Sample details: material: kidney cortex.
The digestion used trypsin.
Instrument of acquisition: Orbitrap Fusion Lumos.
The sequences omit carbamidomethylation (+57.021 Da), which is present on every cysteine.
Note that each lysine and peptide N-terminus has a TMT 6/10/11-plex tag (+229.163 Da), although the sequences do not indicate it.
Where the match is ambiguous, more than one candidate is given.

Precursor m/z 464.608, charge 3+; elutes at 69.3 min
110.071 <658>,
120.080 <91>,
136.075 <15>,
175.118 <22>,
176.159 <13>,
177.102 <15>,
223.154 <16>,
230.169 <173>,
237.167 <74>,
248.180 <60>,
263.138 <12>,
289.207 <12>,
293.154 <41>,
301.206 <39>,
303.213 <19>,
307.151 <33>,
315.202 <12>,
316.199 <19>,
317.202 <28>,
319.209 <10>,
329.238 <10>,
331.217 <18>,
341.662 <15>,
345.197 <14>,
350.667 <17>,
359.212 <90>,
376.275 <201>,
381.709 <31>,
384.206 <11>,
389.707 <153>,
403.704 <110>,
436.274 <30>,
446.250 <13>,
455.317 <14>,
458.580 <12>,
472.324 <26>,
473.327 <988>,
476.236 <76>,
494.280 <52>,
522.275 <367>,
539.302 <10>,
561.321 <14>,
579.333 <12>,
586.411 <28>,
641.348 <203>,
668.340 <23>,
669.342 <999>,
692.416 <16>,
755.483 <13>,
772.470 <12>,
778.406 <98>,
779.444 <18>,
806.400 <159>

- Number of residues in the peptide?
  7 residues in total.

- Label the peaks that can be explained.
  m/z 110.07: immonium H
m/z 120.08: immonium F
m/z 136.08: immonium Y
m/z 230.17: tag ion
m/z 237.17: y_2++
m/z 331.22: a_1+
m/z 359.21: b_1+
m/z 376.28: y_1+
m/z 403.70: b_4++
m/z 455.32: y_2-H2O+
m/z 473.33: y_2+
m/z 494.28: a_2+
m/z 522.28: b_2+
m/z 586.41: y_3+
m/z 641.35: a_3+
m/z 669.34: b_3+
m/z 778.41: a_4+
m/z 806.40: b_4+

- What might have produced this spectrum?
  EYFHIPK (near certain, 99%)

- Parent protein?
  Kynureninase (KYNU, A0ABI7Z8V6), residues 44 to 50.

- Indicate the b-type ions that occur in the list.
  b1, b2, b3 and b4.

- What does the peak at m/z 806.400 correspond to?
  The annotation at m/z 806.400 is b_4+, which stands for the first 4 residues (EYFH), charge 1+.

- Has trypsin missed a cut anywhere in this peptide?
  No missed cleavages.